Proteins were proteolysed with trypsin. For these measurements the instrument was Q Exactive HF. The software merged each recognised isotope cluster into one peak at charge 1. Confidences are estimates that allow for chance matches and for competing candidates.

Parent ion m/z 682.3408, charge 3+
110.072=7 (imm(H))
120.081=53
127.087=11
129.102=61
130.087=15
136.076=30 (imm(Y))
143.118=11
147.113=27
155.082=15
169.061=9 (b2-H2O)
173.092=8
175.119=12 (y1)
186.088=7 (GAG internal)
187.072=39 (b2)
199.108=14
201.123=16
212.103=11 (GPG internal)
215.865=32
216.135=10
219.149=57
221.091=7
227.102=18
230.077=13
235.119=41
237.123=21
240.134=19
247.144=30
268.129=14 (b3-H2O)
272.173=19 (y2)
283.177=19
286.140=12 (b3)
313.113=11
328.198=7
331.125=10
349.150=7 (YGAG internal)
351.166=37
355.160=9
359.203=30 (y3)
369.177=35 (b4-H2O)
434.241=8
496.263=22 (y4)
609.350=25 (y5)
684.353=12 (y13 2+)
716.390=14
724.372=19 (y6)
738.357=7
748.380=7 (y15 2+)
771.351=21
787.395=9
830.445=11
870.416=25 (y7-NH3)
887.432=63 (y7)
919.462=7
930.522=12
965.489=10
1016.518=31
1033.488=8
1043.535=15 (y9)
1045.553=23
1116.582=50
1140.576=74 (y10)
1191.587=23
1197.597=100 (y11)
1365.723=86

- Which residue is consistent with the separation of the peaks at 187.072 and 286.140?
  A difference of 99.068 is observed; it matches valine (V), residue mass 99.068.

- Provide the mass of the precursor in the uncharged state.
  The calculation (m/z − 1.00728) × 3 returns 2044.001 Da.

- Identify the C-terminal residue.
  Residue: arginine (R).

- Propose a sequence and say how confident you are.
  EGVTYGAGIGPGVYDIHSPR [almost certain]